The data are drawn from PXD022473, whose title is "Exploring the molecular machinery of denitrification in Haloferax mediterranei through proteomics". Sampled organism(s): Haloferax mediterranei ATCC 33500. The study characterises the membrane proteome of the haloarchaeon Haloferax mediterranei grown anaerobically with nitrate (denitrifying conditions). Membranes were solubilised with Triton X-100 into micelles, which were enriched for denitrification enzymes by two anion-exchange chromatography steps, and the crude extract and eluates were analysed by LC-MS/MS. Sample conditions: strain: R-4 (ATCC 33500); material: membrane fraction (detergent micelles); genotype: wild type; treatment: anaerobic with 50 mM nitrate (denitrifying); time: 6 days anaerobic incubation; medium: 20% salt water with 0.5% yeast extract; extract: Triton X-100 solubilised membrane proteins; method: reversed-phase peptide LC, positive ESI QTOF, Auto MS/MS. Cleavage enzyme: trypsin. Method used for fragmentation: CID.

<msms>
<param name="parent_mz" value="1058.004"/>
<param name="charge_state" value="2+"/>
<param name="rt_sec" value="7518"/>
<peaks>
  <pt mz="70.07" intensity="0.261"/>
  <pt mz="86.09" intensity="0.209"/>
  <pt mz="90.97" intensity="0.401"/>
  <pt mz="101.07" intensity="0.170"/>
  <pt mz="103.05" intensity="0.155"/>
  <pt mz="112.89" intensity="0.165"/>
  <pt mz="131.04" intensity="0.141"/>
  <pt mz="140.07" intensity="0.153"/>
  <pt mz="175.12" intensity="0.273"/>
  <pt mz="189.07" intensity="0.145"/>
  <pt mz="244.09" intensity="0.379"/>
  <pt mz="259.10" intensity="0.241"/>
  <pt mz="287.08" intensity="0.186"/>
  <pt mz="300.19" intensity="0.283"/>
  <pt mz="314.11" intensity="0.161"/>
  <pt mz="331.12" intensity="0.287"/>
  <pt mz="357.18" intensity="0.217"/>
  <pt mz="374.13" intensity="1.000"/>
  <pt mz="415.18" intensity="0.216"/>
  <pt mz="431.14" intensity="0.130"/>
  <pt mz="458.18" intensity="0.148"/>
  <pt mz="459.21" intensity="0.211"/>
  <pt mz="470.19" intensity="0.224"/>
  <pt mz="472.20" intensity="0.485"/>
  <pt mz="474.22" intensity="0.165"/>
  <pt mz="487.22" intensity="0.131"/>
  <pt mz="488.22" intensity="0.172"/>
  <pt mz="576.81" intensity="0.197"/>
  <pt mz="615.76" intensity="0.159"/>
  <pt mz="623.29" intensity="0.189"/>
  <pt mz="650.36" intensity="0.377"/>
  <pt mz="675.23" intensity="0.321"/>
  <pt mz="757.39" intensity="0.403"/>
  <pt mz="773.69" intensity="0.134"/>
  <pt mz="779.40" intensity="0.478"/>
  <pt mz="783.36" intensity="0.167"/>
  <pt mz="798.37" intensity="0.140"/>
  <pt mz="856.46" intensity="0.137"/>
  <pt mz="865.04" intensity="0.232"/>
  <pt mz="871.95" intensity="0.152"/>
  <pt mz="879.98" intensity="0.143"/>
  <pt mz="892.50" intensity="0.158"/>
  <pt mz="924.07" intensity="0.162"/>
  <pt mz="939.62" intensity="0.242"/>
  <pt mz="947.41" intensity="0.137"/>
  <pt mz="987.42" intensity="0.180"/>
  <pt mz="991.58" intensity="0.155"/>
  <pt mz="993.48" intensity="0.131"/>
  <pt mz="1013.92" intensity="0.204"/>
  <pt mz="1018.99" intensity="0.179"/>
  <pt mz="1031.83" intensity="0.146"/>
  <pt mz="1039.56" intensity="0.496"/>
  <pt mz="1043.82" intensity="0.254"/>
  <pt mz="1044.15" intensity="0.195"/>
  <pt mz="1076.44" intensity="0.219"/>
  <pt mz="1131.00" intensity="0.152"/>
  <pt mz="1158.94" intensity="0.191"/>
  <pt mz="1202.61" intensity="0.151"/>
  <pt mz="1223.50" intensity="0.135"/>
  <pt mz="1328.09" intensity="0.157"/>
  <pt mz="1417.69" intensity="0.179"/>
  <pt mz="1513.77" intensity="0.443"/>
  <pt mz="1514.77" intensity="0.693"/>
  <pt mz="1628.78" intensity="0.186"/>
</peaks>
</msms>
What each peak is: y(1) +R at 175.12, y(6) at 650.36, y(7) +E at 779.40, y(8) +I at 892.50, y(9) +F at 1039.56, y(10) +Y at 1202.61, y(13) +PVD at 1513.77, y(13)++ at 757.39, y(14) +D at 1628.78, b(3) +(+43.01)-SGA at 259.10, b(4) +D at 374.13, b(5) +L at 487.22, b(8) +DPV at 798.37, b(10) +DY at 1076.44, b(11) +F at 1223.50, a(1) at 103.05, int GAD at 244.09, int GADL at 357.18, int ADLD at 415.18, immonium P at 70.07, immonium L/I at 86.09, y(13) iso1 at 1514.77
Peptide matches:
  (+43.01)-SGADLDPVDYFIEGGTLFR (85%)
Modified residues: carbamylation on the N-terminus
Molecular formula: C95H139N23O32
Calculated monoisotopic mass: 2113.9956 Da
Share of listed intensity explained: 46%
Backbone bonds with an ion: 11 of 18
Protein's organism: Haloferax mediterranei
Neutral mass: 2113.993 Da
Residues the ladder does not order: S1-A3, P7-V8, G14-F18